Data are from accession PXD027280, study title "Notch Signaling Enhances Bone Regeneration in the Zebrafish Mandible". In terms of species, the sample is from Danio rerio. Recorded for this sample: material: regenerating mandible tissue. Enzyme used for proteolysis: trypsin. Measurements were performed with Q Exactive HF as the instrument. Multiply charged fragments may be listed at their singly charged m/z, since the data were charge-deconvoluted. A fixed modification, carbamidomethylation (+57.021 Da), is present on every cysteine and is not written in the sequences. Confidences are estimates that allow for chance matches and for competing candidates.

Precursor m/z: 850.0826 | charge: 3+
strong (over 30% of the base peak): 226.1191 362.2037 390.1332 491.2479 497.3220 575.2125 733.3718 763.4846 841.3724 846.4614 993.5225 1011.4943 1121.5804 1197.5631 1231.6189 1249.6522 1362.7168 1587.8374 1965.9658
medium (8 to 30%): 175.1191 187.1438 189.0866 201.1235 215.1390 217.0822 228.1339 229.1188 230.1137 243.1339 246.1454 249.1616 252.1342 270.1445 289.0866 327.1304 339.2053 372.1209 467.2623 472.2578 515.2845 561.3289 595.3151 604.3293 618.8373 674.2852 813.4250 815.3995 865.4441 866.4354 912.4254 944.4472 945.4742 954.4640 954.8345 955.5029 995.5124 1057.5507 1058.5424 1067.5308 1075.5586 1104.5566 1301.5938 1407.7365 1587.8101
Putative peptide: (ac)-MDTQGVATDPQLQQFIEIESQK
Match confidence: firm
Alternative assignments: n/a
Modifications: acetylation on the N-terminus; Monoisotopic mass: 2547.2163 Da; Mass error: +3.8 ppm; Share of listed intensity explained: 42%; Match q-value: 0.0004; Residues whose order the peaks leave open: M1-D2, Q4-G5, A7-D9, P10-Q11, S20-K22
Fragment annotation:
GVA internal 228.1339
b2+ 289.0866
PQL internal 339.2053
y3+ 362.2037
b3-H2O+ 372.1209
b3+ 390.1332
PQLQ internal 467.2623
y4+ 491.2479
b5+ 575.2125
y5+ 604.3293
b6+ 674.2852
y6+ 733.3718
y7+ 846.4614
y8+ 993.5225
y9-NH3+ 1104.5566
y9+ 1121.5804
y10-H2O+ 1231.6189
y10+ 1249.6522
y11+ 1362.7168
y13+ 1587.8374